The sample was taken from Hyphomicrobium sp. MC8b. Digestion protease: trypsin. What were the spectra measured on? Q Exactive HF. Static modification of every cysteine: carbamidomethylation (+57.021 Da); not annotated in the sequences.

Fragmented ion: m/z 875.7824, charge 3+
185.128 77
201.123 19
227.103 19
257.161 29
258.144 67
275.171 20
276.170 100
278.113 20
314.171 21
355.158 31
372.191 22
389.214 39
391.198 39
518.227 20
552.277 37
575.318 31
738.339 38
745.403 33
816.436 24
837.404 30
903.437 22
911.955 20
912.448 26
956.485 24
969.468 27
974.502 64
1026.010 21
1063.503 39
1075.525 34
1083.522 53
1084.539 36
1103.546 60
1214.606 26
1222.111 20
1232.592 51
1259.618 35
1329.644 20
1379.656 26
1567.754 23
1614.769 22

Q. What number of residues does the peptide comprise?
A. Residues: 22.

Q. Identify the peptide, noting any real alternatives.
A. AIFKDIDQQLSRFPEVGEYNQK
Confidence in the match: near certain

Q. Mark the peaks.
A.
y2	275.171
y3	389.214
y4	552.277
y6	738.339
y7	837.404
y9	1063.503
y15(2+)	911.955
y16(2+)	969.468
y17(2+)	1026.010
y18(2+)	1083.522
b2	185.128
b5	575.318
y2-H2O	257.161
y2-NH3	258.144
y3-NH3	372.191
y15-NH3(2+)	903.437
internal-FKD	391.198

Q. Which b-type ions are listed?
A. b2 and b5.

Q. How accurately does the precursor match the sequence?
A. The m/z calculates to 875.7818, so the error is +0.7 ppm.